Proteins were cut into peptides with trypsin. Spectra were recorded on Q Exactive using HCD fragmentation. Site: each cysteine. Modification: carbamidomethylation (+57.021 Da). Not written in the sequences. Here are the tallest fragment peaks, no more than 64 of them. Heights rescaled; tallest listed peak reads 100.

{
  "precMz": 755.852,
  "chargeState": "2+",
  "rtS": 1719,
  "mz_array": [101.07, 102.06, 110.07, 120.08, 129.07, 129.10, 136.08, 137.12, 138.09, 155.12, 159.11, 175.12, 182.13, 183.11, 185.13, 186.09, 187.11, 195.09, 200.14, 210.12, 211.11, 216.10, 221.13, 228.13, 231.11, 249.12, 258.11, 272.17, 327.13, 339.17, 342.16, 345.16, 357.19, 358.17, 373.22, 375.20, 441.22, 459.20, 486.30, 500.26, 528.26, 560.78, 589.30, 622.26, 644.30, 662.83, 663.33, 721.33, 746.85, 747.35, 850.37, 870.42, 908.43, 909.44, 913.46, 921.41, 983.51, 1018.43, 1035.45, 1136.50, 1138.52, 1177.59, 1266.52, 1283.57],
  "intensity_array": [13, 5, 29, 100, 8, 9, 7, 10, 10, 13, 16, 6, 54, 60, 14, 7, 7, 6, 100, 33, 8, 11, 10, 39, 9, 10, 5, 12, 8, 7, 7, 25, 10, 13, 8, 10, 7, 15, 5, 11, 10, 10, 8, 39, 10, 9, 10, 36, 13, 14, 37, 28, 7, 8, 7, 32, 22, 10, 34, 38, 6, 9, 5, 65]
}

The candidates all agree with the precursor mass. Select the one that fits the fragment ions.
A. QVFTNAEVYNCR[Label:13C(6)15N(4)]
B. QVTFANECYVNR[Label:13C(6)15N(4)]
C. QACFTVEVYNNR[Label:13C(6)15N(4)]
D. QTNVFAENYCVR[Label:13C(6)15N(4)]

Candidate A. The matched b and y ions number 12 for A, 6 for B, 1 for C and 4 for D.

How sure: 0.99
Peaks accounted for: 101.07 = a1; 102.06 = imm E; 120.08 = imm F; 136.08 = imm Y; 185.13 = y1; 186.09 = internal NA; 200.14 = a2; 210.12 = b2-H2O; 211.11 = b2-NH3; 216.10 = internal TN; 221.13 = internal FT-CO; 228.13 = b2; 231.11 = internal FT-H2O; 249.12 = internal FT; 345.16 = y2; 357.19 = b3-H2O; 358.17 = b3-NH3; 375.20 = b3; 459.20 = y3; 622.26 = y4; 644.30 = b6-NH3; 721.33 = y5; 746.85 = precursor-H2O^2; 747.35 = precursor-H2O^2 M+1; 850.37 = y6; 921.41 = y7; 1018.43 = y8-NH3; 1035.45 = y8; 1136.50 = y9; 1283.57 = y10